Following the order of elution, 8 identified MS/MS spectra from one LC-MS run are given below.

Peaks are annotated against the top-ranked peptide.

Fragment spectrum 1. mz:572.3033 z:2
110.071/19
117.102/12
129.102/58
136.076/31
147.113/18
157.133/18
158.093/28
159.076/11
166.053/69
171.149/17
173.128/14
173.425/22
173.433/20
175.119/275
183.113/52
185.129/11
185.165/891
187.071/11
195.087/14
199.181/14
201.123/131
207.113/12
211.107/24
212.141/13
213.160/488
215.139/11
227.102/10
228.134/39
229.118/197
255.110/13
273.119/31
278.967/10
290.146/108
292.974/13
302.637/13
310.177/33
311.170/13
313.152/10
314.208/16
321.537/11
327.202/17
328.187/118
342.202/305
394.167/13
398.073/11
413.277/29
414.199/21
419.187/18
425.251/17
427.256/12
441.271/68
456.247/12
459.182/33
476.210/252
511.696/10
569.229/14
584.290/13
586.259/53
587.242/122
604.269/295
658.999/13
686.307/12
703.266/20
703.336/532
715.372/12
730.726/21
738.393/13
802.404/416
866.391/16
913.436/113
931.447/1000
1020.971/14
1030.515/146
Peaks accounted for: y1+ at 175.119 | y2+ at 290.146 | y3+ at 419.187 | y4+ at 476.210 | y5+ at 604.269 | y5++ at 302.637 | y6+ at 703.336 | y7+ at 802.404 | y8+ at 931.447 | y9+ at 1030.515 | b2+ at 213.160 | b3+ at 342.202 | b4+ at 441.271 | y1-NH3+ at 158.093 | y2-NH3+ at 273.119 | y4-NH3+ at 459.182 | y5-H2O+ at 586.259 | y5-NH3+ at 587.242 | y6-NH3+ at 686.307 | y8-H2O+ at 913.436 | a2+ at 185.165 | a3+ at 314.208 | a4+ at 413.277 | int. GE-CO at 159.076 | int. GE at 187.071 | int. VE-CO at 201.123 | int. VE-H2O at 211.107 | int. VQ at 228.134 | int. VE at 229.118 | int. VEV-H2O at 310.177 | int. VVQ at 327.202 | int. VEV at 328.187 | int. VQGE at 414.199 | int. VEVV at 427.256 | int. EVVQ at 456.247
Interpretation: IVEVVQGEDR (99%)
Theoretical neutral mass: 1142.5932 Da
Error: -1.0 ppm
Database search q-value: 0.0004

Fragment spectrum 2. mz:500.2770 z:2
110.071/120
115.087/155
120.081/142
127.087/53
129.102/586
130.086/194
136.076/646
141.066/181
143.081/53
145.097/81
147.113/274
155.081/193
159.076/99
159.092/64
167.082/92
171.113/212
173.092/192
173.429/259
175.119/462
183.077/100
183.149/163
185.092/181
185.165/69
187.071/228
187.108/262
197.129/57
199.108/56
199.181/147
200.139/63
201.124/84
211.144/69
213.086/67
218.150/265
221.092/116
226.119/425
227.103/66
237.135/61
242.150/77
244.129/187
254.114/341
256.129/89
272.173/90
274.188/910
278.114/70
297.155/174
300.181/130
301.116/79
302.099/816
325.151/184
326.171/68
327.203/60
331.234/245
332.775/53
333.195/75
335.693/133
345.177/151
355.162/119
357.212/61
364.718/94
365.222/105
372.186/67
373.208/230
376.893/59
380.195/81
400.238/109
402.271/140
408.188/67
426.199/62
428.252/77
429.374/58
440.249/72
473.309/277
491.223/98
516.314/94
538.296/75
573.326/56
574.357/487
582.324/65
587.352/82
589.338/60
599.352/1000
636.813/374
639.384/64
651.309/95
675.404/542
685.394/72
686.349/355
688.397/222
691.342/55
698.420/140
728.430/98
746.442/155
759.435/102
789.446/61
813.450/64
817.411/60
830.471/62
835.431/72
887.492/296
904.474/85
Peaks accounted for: y1+ at 147.113 | y2+ at 218.150 | y3+ at 331.234 | y4+ at 402.271 | y5+ at 473.309 | y6+ at 574.357 | y7+ at 675.404 | y8+ at 746.442 | b2+ at 183.077 | b3+ at 254.114 | b4+ at 325.151 | b5+ at 426.199 | y1-H2O+ at 129.102 | y1-NH3+ at 130.086 | y2-H2O+ at 200.139 | y2-NH3+ at 201.124 | y8-H2O+ at 728.430 | y8-H2O++ at 364.718 | y9-H2O++ at 400.238 | b5-H2O+ at 408.188 | b8-H2O+ at 651.309 | b10-H2O+ at 835.431 | a2+ at 155.081 | a3+ at 226.119 | a4+ at 297.155 | int. AAT at 244.129 | int. AALA at 327.203 | int. AATT at 345.177 | int. TAAL at 357.212
Interpretation: (-17.03)-QAAATTAALAK (99%)
Theoretical neutral mass: 998.5397 Da
Error: -0.2 ppm
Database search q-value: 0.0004
Probably co-isolated: IGAATALEVR [z=2] - b2+ at 171.113 | y1+ at 175.119 | b3+ at 242.150 | y2+ at 274.188 | y4+ at 516.314 | y5+ at 587.352 | y6+ at 688.397 | y7+ at 759.435 | y8+ at 830.471 | y9+ at 887.492

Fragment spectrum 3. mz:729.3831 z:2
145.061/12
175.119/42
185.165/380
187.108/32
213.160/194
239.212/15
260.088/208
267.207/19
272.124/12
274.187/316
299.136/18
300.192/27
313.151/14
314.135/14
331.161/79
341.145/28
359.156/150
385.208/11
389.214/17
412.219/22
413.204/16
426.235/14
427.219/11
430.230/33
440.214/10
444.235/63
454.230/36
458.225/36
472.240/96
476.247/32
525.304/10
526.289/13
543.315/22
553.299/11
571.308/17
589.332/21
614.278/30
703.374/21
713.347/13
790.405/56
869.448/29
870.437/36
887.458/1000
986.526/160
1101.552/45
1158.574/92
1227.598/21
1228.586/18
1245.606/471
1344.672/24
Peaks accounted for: y1+ at 175.119 | y2+ at 274.187 | y3+ at 389.214 | y4+ at 476.247 | y5+ at 589.332 | y6+ at 703.374 | y7+ at 790.405 | y8+ at 887.458 | y8++ at 444.235 | y9+ at 986.526 | y10+ at 1101.552 | y11+ at 1158.574 | y12+ at 1245.606 | y13+ at 1344.672 | b2+ at 213.160 | b3+ at 300.192 | b5+ at 472.240 | b6+ at 571.308 | y8-NH3+ at 870.437 | y12-H2O+ at 1227.598 | y12-NH3+ at 1228.586 | b5-H2O+ at 454.230 | b6-H2O+ at 553.299 | a2+ at 185.165 | a6+ at 543.315 | int. SG at 145.061 | int. VS at 187.108 | int. SGD at 260.088 | int. GDV at 272.124 | int. PSN at 299.136 | int. VSGD at 359.156 | int. PSNL at 412.219 | int. PSNLSD at 614.278
Interpretation: IVSGDVPSNLSDVR (99%)
Theoretical neutral mass: 1456.7522 Da
Error: -0.4 ppm
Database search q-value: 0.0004

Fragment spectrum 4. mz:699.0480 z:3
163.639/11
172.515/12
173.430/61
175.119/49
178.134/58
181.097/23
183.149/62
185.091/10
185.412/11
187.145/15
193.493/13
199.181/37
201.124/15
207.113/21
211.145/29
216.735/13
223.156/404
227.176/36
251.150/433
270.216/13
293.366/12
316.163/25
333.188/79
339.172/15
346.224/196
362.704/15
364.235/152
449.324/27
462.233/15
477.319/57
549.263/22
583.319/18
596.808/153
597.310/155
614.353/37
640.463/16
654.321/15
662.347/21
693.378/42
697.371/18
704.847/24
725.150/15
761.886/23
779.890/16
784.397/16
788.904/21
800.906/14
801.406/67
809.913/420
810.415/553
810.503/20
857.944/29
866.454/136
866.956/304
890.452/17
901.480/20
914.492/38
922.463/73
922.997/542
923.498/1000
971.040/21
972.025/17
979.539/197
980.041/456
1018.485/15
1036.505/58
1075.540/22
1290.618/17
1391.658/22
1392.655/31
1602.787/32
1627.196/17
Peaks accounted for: y1+ at 175.119 | y3+ at 333.188 | y4+ at 462.233 | y5+ at 549.263 | y6+ at 662.347 | y8+ at 922.463 | y9+ at 1036.505 | y10++ at 596.808 | y11++ at 654.321 | y12++ at 704.847 | y14++ at 809.913 | y15++ at 866.454 | y16++ at 922.997 | y17++ at 979.539 | b2+ at 251.150 | b3+ at 364.235 | b4+ at 477.319 | y3-NH3+ at 316.163 | y11-NH3+ at 1290.618 | y12-NH3+ at 1391.658 | y14-H2O++ at 800.906 | y14-NH3++ at 801.406 | y15-NH3++ at 857.944 | y16-NH3++ at 914.492 | b3-H2O+ at 346.224 | b16-H2O++ at 901.480 | a2+ at 223.156 | a4+ at 449.324 | p-NH3+++ at 693.378 | int. LP-CO at 183.149 | int. LL-CO at 199.181 | int. LS at 201.124 | int. LP at 211.145 | int. LL at 227.176 | int. PITDR at 583.319 | y10++ isotope at 597.310 | y14++ isotope at 810.415 | y16++ isotope at 923.498 | y17++ isotope at 980.041 | y12-NH3+ isotope at 1392.655
Interpretation: HLLLPITDRNPYLSEGTR (99%)
Theoretical neutral mass: 2094.1222 Da
Error: -0.0 ppm
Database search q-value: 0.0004

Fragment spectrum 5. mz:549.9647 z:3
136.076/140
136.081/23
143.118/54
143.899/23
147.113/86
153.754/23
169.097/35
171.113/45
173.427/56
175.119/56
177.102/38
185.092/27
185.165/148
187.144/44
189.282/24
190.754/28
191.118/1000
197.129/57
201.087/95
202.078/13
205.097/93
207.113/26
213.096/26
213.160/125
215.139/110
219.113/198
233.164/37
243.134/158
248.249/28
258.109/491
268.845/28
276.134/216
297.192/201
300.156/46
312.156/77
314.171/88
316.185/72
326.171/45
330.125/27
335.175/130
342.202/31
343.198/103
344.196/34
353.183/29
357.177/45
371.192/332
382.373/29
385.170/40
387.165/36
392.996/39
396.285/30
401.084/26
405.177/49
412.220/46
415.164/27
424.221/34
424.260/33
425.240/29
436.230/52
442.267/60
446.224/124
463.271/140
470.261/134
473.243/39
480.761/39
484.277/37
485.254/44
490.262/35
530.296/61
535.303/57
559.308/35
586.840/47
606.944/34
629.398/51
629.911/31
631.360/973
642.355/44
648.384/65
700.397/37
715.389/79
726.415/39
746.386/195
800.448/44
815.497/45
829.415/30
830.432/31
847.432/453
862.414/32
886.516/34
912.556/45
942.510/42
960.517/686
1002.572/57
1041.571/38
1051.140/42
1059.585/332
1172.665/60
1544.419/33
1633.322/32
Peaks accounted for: y1+ at 147.113 | y3+ at 335.175 | y4+ at 463.271 | y6+ at 631.360 | y6++ at 316.185 | y7+ at 746.386 | y8+ at 847.432 | y8++ at 424.221 | y9+ at 960.517 | y9++ at 480.761 | y10+ at 1059.585 | y10++ at 530.296 | y11+ at 1172.665 | y11++ at 586.840 | y14++ at 715.389 | b2+ at 219.113 | b3+ at 276.134 | y8-H2O+ at 829.415 | y9-H2O+ at 942.510 | y10-H2O+ at 1041.571 | y12-H2O++ at 642.355 | a2+ at 191.118 | int. PA at 169.097 | int. FG-CO at 177.102 | int. LV-CO at 185.165 | int. LT-CO at 187.144 | int. LT-H2O at 197.129 | int. AE at 201.087 | int. FG at 205.097 | int. LV at 213.160 | int. LT at 215.139 | int. EL at 243.134 | int. GAE at 258.109 | int. PAK at 297.192 | int. AEL at 314.171 | int. ELV at 342.202 | int. GAEL at 371.192 | int. TDPA at 385.170 | int. FGAE at 405.177 | int. DPAK at 412.220 | int. PAKGM at 485.254
Interpretation: AFGAELVLTDPAKGMK (98%)
Theoretical neutral mass: 1646.8702 Da
Error: +1.3 ppm
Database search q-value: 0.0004

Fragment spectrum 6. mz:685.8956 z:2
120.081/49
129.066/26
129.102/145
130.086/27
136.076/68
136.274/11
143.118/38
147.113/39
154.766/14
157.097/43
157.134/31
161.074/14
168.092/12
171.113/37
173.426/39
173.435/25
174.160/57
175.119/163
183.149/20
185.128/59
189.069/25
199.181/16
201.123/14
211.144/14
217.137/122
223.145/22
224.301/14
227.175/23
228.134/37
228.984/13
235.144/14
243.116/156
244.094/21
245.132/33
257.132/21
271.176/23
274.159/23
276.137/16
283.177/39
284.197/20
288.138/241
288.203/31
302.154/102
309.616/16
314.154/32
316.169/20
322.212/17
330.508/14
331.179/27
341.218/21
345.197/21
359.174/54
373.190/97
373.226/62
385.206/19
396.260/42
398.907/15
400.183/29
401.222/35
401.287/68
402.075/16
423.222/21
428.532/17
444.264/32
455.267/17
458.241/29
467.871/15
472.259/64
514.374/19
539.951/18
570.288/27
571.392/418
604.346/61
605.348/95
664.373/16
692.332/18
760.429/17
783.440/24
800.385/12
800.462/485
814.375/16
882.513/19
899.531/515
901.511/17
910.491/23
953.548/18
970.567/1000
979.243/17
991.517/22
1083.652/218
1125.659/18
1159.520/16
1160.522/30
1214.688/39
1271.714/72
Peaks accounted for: y1+ at 175.119 | y2+ at 288.203 | y3+ at 401.287 | y4+ at 514.374 | y5+ at 571.392 | y7+ at 800.462 | y8+ at 899.531 | y9+ at 970.567 | y10+ at 1083.652 | y11+ at 1214.688 | y12+ at 1271.714 | b2+ at 157.097 | b3+ at 288.138 | b4+ at 401.222 | b5+ at 472.259 | y2-NH3+ at 271.176 | y7-NH3+ at 783.440 | y9-NH3+ at 953.548 | a2+ at 129.102 | a4+ at 373.226 | a5+ at 444.264 | int. AV-CO at 143.118 | int. IA-CO at 157.134 | int. GM-CO at 161.074 | int. AV at 171.113 | int. IA at 185.128 | int. GM at 189.069 | int. II-CO at 199.181 | int. MI-CO at 217.137 | int. II at 227.175 | int. MI at 245.132 | int. IAV at 284.197 | int. GMI at 302.154 | int. MIA at 316.169 | int. GMIA at 373.190 | int. AVND at 400.183
Interpretation: VGMIAVNDGIILR (99%)
Theoretical neutral mass: 1369.7752 Da
Error: +1.1 ppm
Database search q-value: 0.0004

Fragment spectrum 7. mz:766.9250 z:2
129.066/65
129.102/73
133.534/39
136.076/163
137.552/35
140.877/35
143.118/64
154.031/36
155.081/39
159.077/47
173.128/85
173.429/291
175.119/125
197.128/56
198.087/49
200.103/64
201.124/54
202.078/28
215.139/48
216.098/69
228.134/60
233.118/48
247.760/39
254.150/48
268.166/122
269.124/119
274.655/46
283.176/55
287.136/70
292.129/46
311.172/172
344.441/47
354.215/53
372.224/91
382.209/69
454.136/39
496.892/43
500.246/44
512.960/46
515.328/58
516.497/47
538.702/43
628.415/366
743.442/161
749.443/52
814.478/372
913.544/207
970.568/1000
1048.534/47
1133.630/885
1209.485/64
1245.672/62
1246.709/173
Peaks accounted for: y1+ at 175.119 | y4+ at 515.328 | y5+ at 628.415 | y6+ at 743.442 | y7+ at 814.478 | y8+ at 913.544 | y9+ at 970.568 | y10+ at 1133.630 | y11+ at 1246.709 | b2+ at 129.066 | b3+ at 200.103 | b4+ at 287.136 | b4-H2O+ at 269.124 | b5-H2O+ at 382.209 | int. AS at 159.077 | int. SL-CO at 173.128 | int. GAS-H2O at 198.087 | int. SL at 201.124 | int. GAS at 216.098 | int. LN at 228.134 | imm Y at 136.076
Interpretation: AGASLYGVADLNLLR (99%)
Theoretical neutral mass: 1531.8358 Da
Error: -0.3 ppm
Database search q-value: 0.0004

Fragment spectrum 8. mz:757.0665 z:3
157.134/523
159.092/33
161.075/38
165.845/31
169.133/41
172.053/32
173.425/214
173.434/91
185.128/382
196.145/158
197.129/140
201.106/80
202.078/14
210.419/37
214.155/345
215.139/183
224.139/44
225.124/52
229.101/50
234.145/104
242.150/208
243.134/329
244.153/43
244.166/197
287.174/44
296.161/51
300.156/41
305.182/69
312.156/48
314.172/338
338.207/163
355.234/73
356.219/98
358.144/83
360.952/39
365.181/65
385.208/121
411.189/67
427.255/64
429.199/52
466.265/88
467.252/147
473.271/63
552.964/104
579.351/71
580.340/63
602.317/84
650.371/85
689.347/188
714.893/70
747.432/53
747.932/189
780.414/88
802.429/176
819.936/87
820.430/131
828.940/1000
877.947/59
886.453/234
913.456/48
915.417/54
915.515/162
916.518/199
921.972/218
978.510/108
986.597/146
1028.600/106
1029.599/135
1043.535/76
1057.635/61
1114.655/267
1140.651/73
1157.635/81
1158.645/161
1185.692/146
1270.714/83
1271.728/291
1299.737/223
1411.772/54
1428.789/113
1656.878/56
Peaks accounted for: y2+ at 234.145 | y3+ at 305.182 | y9+ at 986.597 | y10+ at 1057.635 | y11+ at 1114.655 | y12+ at 1185.692 | y13+ at 1299.737 | y13++ at 650.371 | y14+ at 1428.789 | y14++ at 714.893 | y15++ at 780.414 | y16+ at 1656.878 | y16++ at 828.940 | y17++ at 886.453 | y18++ at 921.972 | y19++ at 978.510 | b2+ at 185.128 | b3+ at 314.172 | b4+ at 427.255 | y3-H2O+ at 287.174 | y16-H2O++ at 819.936 | y16-NH3++ at 820.430 | y17-NH3++ at 877.947 | y18-NH3++ at 913.456 | b3-H2O+ at 296.161 | a2+ at 157.134 | int. PM-CO at 201.106 | int. IE-CO at 215.139 | int. IE-H2O at 225.124 | int. PM at 229.101 | int. IE at 243.134 | int. LAD at 300.156 | int. IEL-H2O at 338.207 | int. IEL at 356.219 | int. PME at 358.144 | int. ELAD at 429.199
Interpretation: AIELADPMENAGAALIREVASK (99%)
Theoretical neutral mass: 2268.1784 Da
Error: -0.3 ppm
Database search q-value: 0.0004

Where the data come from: Proteins were cut into peptides with trypsin. Instrument used: Orbitrap Fusion. Fragmentation used: HCD.